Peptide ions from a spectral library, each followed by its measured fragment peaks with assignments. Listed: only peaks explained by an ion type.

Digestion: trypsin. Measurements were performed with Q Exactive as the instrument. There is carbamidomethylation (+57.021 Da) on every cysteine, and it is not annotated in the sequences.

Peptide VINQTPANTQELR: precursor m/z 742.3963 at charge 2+
175.1180 (93) y1 | 185.1635 (163) a2 | 213.1579 (152) b2 | 243.1077 (211) int NQ
288.2015 (33) y2 | 326.1440 (66) int NQT-H2O | 327.2005 (70) b3 | 344.1546 (88) int NQT
384.1849 (18) int TPAN | 545.3070 (23) y4 | 556.3068 (31) b5 | 760.3965 (29) y6
911.4526 (25) y8-NH3 | 928.4791 (1000) y8 | 1029.5341 (217) y9 | 1157.5938 (79) y10
1271.6350 (115) y11
Match confidence: 99%

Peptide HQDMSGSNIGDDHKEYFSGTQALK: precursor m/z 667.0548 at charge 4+
200.1383 (290) int NI-CO | 202.0812 (83) int SN | 219.0796 (45) int MS | 228.1330 (180) int NI
244.0909 (62) int QD | 249.0966 (62) b2-NH3 | 253.0916 (53) int DH | 258.1440 (45) int KE
260.1955 (215) y2 | 266.1225 (358) b2 | 291.1085 (89) b5-H2O++ | 319.6201 (54) b6-H2O++
331.2323 (187) y3 | 363.1370 (162) b3-H2O | 381.1484 (265) b3 | 425.1387 (127) int GDDH
485.7016 (50) b9++ | 512.1904 (334) b4 | 581.2118 (62) b5-H2O | 599.2211 (180) b5
617.3665 (272) y6 | 638.2352 (66) b6-H2O | 656.2412 (457) b6 | 704.3939 (560) y7
704.8546 (61) y12++ | 725.2640 (298) b7-H2O | 743.2742 (266) b7 | 762.3716 (143) y13++
839.3010 (161) b8-H2O | 848.4004 (540) y15++ | 848.8992 (639) y15++ iso1 | 851.4599 (215) y8
857.3160 (1000) b8 | 896.4451 (54) y16-NH3++ | 904.9330 (170) y16++ | 1014.5286 (185) y9
1143.5710 (246) y10 | 1271.6478 (72) y11 | 1272.6526 (72) y11 iso1
Match confidence: 99%

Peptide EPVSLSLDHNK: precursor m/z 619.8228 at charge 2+
199.1069 (225) a2 | 209.0908 (458) b2-H2O | 244.1301 (85) y2-NH3 | 261.1548 (352) y2
308.1591 (90) b3-H2O | 367.1366 (95) int DHN | 395.1931 (400) b4-H2O | 398.2128 (459) y3
453.2094 (90) int SLDH | 513.2405 (298) y4 | 626.3227 (215) y5 | 695.3389 (169) y6-H2O
696.3326 (149) y6-NH3 | 713.3555 (1000) y6 | 826.4375 (281) y7 | 895.4539 (224) y8-H2O
913.4688 (546) y8 | 1012.5320 (164) y9
Match confidence: 99%

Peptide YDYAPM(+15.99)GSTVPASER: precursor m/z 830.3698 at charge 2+
175.1184 (158) y1 | 207.1120 (34) int YA-CO | 235.1071 (52) int YA | 245.0947 (223) int PM(+15.99)
251.1018 (90) a2 | 279.0968 (636) b2 | 350.1326 (70) int DYA | 389.1452 (43) int PM(+15.99)GS
442.1607 (507) b3 | 513.1993 (46) b4 | 559.2822 (1000) y5 | 574.2720 (760) y11++
609.7910 (75) y12++ | 658.3535 (84) y6 | 759.3953 (124) y7 | 846.4237 (69) y8
903.4475 (628) y9 | 1083.5396 (982) y11-CH4SO | 1147.5334 (876) y11 | 1218.5712 (70) y12
Match confidence: 99%

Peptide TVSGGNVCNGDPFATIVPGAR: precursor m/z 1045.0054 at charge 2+
173.1273 (44) a2 | 175.1179 (87) y1 | 201.1226 (47) b2 | 316.1251 (50) int SGGN
383.2008 (34) y4-NH3 | 400.2280 (1000) y4 | 498.2266 (28) b6-H2O | 499.2147 (44) b6-NH3
499.2951 (243) y5 | 516.2341 (33) b6 | 612.3798 (48) y6 | 615.3031 (40) b7
713.4255 (139) y7 | 784.4637 (40) y8 | 1028.5842 (512) y10 | 1061.4386 (44) b11
1143.5974 (50) y11 | 1200.6251 (114) y12 | 1314.6696 (89) y13 | 1315.6697 (97) y13 iso1
1474.7050 (186) y14 | 1475.6990 (205) y14 iso1 | 1573.7802 (80) y15
Match confidence: 98%

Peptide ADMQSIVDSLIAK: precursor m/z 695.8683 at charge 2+
159.0753 (129) a2 | 187.0697 (170) b2 | 200.1396 (71) y2-H2O | 201.1220 (315) y2-NH3
218.1479 (379) y2 | 300.0991 (78) b3-H2O | 316.1482 (93) int DSL | 318.1093 (157) b3
331.2306 (150) y3 | 375.1303 (118) int DMQ | 415.2178 (171) int SIVD | 528.3020 (115) y10-H2O++
531.3460 (440) y5 | 646.3785 (506) y6 | 745.4421 (911) y7 | 858.5221 (412) y8
945.5558 (1000) y9 | 1056.5946 (154) y10-NH3
Match confidence: 99%